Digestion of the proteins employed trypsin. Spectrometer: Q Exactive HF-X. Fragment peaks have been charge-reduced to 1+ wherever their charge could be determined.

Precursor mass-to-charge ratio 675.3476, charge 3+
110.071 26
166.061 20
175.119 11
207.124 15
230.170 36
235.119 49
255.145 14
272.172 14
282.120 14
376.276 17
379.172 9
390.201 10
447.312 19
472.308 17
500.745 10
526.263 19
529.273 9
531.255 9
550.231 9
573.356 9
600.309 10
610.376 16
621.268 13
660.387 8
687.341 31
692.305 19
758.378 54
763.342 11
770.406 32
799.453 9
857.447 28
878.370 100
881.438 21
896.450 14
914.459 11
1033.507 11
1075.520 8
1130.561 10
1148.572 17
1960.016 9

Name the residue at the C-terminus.
Arginine, symbol R.

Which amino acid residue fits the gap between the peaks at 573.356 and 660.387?
It works out to 87.031, which fits serine (S) (residue mass 87.032).

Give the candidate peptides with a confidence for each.
NK[TMT6plex]TSTTSSMVASAEQPR
Assignment confidence: secure

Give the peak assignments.
175.12	y1
230.17	intact tag
255.15	y2-NH3
272.17	y2
472.31	b2
529.27	y4
573.36	b3
600.31	y5
660.39	b4
687.34	y6
758.38	y7
857.45	y8
1075.52	y10

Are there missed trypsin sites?
Yes: after K2 (1 in all).

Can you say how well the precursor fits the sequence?
Theoretical m/z 675.3475; mass error +0.1 ppm.

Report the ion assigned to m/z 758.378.
m/z 758.378 is due to y7, that is, the last 7 residues (ASAEQPR), charge 1+.

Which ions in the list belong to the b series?
b2, b3 and b4.